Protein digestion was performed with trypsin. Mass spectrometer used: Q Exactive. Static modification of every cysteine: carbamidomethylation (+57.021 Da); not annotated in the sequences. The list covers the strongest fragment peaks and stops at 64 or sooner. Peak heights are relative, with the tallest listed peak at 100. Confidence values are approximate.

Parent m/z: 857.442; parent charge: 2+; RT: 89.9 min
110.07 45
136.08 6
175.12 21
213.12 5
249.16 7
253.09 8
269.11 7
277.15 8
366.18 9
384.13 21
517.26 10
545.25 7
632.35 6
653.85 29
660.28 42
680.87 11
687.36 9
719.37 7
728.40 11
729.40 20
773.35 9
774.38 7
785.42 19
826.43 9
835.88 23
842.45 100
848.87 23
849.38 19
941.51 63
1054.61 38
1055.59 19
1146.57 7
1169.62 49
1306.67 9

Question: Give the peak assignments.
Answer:
ion	m/z
y1 +R	175.12
y7	728.40
y8 +G	785.42
y9 +G	842.45
y10 +V	941.51
y12 +DI	1169.62
y13^2 +H	653.85
y14^2 +M	719.37
b2 +LY	277.15
b4 +MH	545.25
b5 +D	660.28
a2	249.16
a4	517.26
internal HD	253.09
internal MH	269.11
internal HDI	366.18
internal MHD	384.13
imm(H)	110.07
imm(Y)	136.08

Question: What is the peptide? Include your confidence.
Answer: LYMHDIVGGPGQTAVR, 0.99

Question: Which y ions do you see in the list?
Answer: y1, y7, y8, y9, y10, y12, y13 and y14.

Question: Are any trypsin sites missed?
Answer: No.